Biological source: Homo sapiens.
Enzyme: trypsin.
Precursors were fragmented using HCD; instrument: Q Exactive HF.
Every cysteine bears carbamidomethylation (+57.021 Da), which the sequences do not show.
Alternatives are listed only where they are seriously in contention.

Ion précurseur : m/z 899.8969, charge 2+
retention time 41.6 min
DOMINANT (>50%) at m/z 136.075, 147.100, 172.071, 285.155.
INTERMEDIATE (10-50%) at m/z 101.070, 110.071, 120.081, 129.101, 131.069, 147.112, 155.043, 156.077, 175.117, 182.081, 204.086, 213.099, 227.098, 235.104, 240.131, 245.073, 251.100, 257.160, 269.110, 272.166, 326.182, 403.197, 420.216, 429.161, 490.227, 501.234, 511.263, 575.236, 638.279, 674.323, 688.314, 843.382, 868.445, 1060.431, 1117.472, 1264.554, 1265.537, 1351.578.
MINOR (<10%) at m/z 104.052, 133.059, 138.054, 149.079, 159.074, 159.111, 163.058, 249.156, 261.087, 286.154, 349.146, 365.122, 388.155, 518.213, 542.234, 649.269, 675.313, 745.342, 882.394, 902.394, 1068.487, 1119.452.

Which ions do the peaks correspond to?
172.071 b2; 136.075 imm. Y; 285.155 b3; 511.263 y5; 1117.472 y10; 674.323 y6; 213.099 y2; 120.081 imm. F; 156.077 y1; 1351.578 y12; 257.160 a3; 326.182 y3; 1264.554 y11; 110.071 imm. H; 101.070 imm. Q; 155.043 b2-NH3

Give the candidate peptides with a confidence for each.
GNLYSFGCPEYGQLGH
Certainty: very strong

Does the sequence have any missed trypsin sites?
None were missed.

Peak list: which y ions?
y1, y2, y3, y5, y6, y10, y11 and y12.